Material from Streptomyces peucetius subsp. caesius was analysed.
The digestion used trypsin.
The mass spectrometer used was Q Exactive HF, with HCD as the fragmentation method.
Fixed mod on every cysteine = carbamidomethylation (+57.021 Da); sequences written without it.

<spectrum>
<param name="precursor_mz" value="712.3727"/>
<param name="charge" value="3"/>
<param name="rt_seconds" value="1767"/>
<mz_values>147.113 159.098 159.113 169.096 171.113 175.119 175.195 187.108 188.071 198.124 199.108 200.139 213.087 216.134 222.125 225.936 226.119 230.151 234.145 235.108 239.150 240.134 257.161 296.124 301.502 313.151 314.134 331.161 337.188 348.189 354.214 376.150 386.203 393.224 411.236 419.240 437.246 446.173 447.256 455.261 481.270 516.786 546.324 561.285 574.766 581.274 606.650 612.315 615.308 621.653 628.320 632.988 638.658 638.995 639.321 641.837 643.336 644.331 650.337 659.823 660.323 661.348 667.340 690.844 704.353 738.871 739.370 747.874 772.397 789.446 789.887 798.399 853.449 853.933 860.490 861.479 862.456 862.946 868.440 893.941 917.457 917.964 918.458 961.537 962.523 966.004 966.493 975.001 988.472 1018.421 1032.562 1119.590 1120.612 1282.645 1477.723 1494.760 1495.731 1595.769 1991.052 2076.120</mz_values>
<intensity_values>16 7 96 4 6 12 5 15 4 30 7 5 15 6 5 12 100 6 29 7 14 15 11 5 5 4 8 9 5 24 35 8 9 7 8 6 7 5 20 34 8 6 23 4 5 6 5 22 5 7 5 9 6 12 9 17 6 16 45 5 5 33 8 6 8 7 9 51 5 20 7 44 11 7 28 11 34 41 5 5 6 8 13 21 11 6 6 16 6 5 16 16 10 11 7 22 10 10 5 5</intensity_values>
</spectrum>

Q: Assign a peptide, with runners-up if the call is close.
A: SVPQKTPDYSATAKDVVNSK
Reliability: 0.99

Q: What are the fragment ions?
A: 147.11 (y1) | 159.11 (a2) | 169.10 (b2-H2O) | 171.11 (internal TP-CO) | 187.11 (b2) | 198.12 (internal PQ-CO) | 199.11 (internal TP) | 200.14 (internal AK) | 213.09 (internal PD) | 216.13 (y2-H2O) | 226.12 (internal PQ) | 230.15 (internal KT) | 234.15 (y2) | 257.16 (internal QK) | 296.12 (internal TPD-H2O) | 314.13 (internal TPD) | 331.16 (y3-NH3) | 348.19 (y3) | 354.21 (internal PQK) | 376.15 (internal PDY) | 447.26 (y4) | 455.26 (internal PQKT) | 481.27 (y9(2+)) | 516.79 (y10(2+)) | 546.32 (y5) | 641.84 (y12(2+)) | 643.34 (y6-H2O) | 644.33 (y6-NH3) | 650.34 (y18(3+)) | 661.35 (y6) | 667.34 (internal PQKTPD) | 690.84 (y13-NH3(2+)) | 738.87 (y14-H2O(2+)) | 739.37 (y14-NH3(2+)) | 747.87 (y14(2+)) | 789.45 (y7) | 789.89 (y15-NH3(2+)) | 798.40 (y15(2+)) | 853.45 (b8) | 853.93 (y16-NH3(2+)) | 860.49 (y8) | 862.46 (y16(2+)) | 917.46 (y17-H2O(2+)) | 917.96 (y17-NH3(2+)) | 918.46 (y17-NH3(2+) 13C) | 961.54 (y9) | 966.00 (y18-H2O(2+)) | 966.49 (y18-NH3(2+)) | 975.00 (y18(2+)) | 1032.56 (y10) | 1119.59 (y11) | 1282.65 (y12) | 1477.72 (y14-NH3) | 1494.76 (y14) | 1595.77 (y15)